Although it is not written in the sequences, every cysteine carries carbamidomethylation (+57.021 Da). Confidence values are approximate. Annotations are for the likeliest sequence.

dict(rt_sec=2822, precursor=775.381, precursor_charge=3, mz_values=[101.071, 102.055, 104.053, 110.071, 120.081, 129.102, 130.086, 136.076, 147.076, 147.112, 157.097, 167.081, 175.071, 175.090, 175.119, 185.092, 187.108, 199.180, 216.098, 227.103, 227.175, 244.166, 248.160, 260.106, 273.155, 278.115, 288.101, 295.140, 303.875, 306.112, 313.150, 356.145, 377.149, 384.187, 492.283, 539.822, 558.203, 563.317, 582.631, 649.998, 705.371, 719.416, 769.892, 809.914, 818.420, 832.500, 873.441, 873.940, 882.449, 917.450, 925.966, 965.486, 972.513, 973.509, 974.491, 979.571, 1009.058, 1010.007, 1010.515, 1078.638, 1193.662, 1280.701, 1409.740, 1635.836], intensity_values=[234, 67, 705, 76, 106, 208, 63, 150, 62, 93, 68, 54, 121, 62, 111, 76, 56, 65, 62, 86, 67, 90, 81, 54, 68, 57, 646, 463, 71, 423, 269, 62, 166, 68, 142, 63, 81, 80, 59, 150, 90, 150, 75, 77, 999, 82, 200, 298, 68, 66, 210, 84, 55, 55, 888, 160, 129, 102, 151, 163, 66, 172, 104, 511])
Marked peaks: 147.11 y1 +K; 248.16 y2 +T; 492.28 y4 +PF; 563.32 y5 +A; 719.42 y6 +R; 832.50 y7 +L; 979.57 y8 +F; 1078.64 y9 +V; 539.82 y9²⁺; 1193.66 y10 +D; 1280.70 y11 +S; 1409.74 y12 +E; 705.37 y12²⁺; 769.89 y13²⁺ +E; 1635.84 y14 +P; 818.42 y14²⁺; 882.45 y15²⁺ +Q; 925.97 y16²⁺ +S; 974.49 y17²⁺ +P; 1010.01 y18²⁺ +A; 175.07 b2 +SS; 306.11 b3 +M; 377.15 b4 +A; 129.10 y1-H2O; 130.09 y1-NH3; 273.16 y5-H2O²⁺; 809.91 y14-NH3²⁺; 873.44 y15-H2O²⁺; 873.94 y15-NH3²⁺; 917.45 y16-NH3²⁺; 965.49 y17-H2O²⁺; 288.10 b3-H2O; 147.08 a2; 278.12 a3; 157.10 int PS-CO; 167.08 int PS-H2O; 185.09 int PS; 216.10 int SQ; 227.10 int PE; 295.14 int PSQ-H2O; 313.15 int PSQ; 356.15 int PEE; 384.19 int APSQ; 558.20 int PEESD; 101.07 imm Q; 102.06 imm E; 104.05 imm M; 120.08 imm F; 1010.52 y18²⁺ 13C
Putative peptide: SSMAPSQPEESDVFLRAPFTK
Confidence: 99%
Chemical formula: C102H158N26O34S
Bonds covered: 18 of 20
Precursor neutral mass: 2323.121 Da

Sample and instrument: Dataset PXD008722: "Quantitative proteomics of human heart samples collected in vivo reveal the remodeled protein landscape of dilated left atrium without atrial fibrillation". Source organism: Homo sapiens. Conditions of this sample: material: right atrium biopsy; clinical group: mitral valve regurgitation; fraction: 7. For digestion, trypsin was used. MS instrument: Q Exactive | fragmentation: HCD.